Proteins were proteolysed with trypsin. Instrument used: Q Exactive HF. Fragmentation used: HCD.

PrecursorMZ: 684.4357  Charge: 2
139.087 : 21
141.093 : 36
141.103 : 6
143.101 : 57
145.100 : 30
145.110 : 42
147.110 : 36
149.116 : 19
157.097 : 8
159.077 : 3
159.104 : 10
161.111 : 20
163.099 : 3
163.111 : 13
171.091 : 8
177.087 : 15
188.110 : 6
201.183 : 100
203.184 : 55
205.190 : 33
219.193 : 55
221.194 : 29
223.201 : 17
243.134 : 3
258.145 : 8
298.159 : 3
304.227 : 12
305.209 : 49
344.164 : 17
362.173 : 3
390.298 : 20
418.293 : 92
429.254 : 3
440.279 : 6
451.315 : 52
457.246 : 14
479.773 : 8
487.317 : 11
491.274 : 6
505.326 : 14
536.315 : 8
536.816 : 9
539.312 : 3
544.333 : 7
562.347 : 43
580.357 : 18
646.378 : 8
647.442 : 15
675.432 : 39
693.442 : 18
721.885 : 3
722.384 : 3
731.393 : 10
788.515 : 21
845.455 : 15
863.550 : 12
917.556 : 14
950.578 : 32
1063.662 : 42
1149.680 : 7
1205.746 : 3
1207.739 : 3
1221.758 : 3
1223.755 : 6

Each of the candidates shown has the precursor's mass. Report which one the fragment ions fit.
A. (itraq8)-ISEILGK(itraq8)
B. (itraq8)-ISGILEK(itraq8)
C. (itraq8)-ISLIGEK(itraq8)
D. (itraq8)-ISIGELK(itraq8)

Best fit: B

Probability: 98%
Annotation: 451.315 y1 | 580.357 y2 | 693.442 y3 | 863.550 y5 | 950.578 y6 | 418.293 b1 | 505.326 b2 | 562.347 b3 | 675.432 b4 | 788.515 b5 | 917.556 b6 | 487.317 b2-H2O | 544.333 b3-H2O | 390.298 a1 | 258.145 int. SGI | 305.209 intact tag